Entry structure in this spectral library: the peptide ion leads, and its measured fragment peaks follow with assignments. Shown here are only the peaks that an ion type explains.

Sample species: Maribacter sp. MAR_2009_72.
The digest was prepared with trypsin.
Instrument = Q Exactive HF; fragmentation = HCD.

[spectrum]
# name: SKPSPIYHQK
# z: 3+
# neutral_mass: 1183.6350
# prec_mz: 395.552
| Ion m/z | norm. int. | Annotation |
| --- | --- | --- |
| 84.0811 | 26 | Imm-K-NH3 |
| 86.0967 | 10 | Imm-L/I |
| 110.0712 | 4 | Imm-H |
| 129.1023 | 100 | y1-H2O |
| 130.0864 | 9 | y1-NH3 |
| 136.0754 | 7 | Imm-Y |
| 147.1130 | 12 | y1 |
| 157.0966 | 18 | b3 2+ |
| 185.0925 | 13 | int PS |
| 198.1242 | 5 | b2-H2O |
| 199.1065 | 3 | b2-NH3 |
| 216.1342 | 9 | b2 |
| 240.1349 | 2 | b5-H2O 2+ |
| 258.1437 | 4 | y2-NH3 |
| 275.1709 | 3 | y2 |
| 301.1273 | 3 | int YH |
| 382.2113 | 3 | b4-H2O |
| 393.2194 | 19 | y6 2+ |
| 412.2293 | 7 | y3 |
| 436.7358 | 3 | y7 2+ |
| 485.2619 | 5 | y8 2+ |
| 575.2926 | 13 | y4 |
| 688.3738 | 3 | y5 |
| 785.4293 | 19 | y6 |
| 872.4592 | 4 | y7 |
Confidence: 99%